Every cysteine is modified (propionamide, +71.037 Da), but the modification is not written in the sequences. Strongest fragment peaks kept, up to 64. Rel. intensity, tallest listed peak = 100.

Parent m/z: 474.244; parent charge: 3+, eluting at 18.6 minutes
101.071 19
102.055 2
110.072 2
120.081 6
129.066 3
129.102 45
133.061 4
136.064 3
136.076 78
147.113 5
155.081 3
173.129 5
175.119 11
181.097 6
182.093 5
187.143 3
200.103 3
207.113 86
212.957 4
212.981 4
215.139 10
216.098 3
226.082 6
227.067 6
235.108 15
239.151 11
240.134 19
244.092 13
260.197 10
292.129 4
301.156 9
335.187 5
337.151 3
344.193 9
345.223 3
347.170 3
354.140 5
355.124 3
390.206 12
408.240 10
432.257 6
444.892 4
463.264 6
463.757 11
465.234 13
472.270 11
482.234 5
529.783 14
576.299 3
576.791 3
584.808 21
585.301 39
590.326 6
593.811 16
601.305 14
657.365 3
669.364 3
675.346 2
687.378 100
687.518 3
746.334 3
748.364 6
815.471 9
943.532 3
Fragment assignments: 175.119: y1, 345.223: y3, 432.257: y4, 590.326: y6, 687.378: y7, 344.193: y7 2+, 815.471: y8, 408.240: y8 2+, 943.532: y9, 472.270: y9 2+, 529.783: y10 2+, 593.811: y11 2+, 675.346: y12 2+, 235.108: b2, 669.364: y7-H2O, 335.187: y7-H2O 2+, 463.264: y9-H2O 2+, 463.757: y9-NH3 2+, 584.808: y11-H2O 2+, 585.301: y11-NH3 2+, 207.113: a2, 155.081: int(PG), 216.098: int(QD-CO), 244.092: int(QD), 292.129: int(YQ), 101.071: Imm-Q, 136.076: Imm-Y
Likeliest peptide: AYQDQKPGTSGLR - 99%
Modified residues: none; Elemental formula: C60H97N19O21; Monoisotopic mass: 1419.7106 Da; Explained intensity: 67%; Cleavages seen: 10 of 12; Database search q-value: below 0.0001; From protein: Phosphoglucomutase-1 (PGM1, Q08DP0); Residues the ladder does not order: G8-T9, G11-L12

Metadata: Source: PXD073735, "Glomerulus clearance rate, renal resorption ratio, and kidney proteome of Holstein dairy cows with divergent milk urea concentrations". Biological source: Bos taurus. Experimental condition: strain: German Holstein; material: kidney cortex and medulla; medium: total mixed ration, 15% crude protein. The peptides come from proteins digested with trypsin. The data come from Q Exactive HF.